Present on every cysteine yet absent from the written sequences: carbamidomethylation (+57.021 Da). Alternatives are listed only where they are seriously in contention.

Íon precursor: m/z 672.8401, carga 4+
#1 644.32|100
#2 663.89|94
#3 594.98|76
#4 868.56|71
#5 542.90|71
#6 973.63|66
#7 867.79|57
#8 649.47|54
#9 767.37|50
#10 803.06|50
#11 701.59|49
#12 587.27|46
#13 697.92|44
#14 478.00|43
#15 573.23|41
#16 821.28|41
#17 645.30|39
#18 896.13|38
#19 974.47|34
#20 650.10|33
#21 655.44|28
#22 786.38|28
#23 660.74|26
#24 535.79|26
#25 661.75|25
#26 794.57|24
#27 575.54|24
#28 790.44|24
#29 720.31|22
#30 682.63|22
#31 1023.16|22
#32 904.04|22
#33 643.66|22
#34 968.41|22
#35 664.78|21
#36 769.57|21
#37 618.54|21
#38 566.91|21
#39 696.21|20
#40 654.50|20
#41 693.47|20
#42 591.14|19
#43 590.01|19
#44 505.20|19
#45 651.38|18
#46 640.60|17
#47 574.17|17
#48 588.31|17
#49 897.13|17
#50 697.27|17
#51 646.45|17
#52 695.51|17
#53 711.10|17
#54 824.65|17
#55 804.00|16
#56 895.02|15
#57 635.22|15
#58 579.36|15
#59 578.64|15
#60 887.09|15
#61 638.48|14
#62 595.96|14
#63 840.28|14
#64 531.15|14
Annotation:
y5: 587.27
y6: 644.32
y15 2+: 803.06
b9 2+: 542.90
b17 2+: 973.63
b18 2+: 1023.16
b19 3+: 701.59
y16 2+ or b15 2+: 867.79
y6 13C: 645.30
Proposed sequence: KIHNLADYEPNKPVDPNVGPADER
P(correct): 90%
PTMs: none
Chemical formula: C117H182N34O39
Precursor mass error: +0.4 ppm
Share of listed intensity explained: 26%
Neutral mass: 2687.331 Da

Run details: The analysed material came from Magallana gigas. Experimental condition: material: gill mitochondria; extract: phosphoprotein-enriched mitochondrial proteins. Enzyme used for proteolysis: trypsin. The fragment scans are low resolution (about ±0.5 m/z).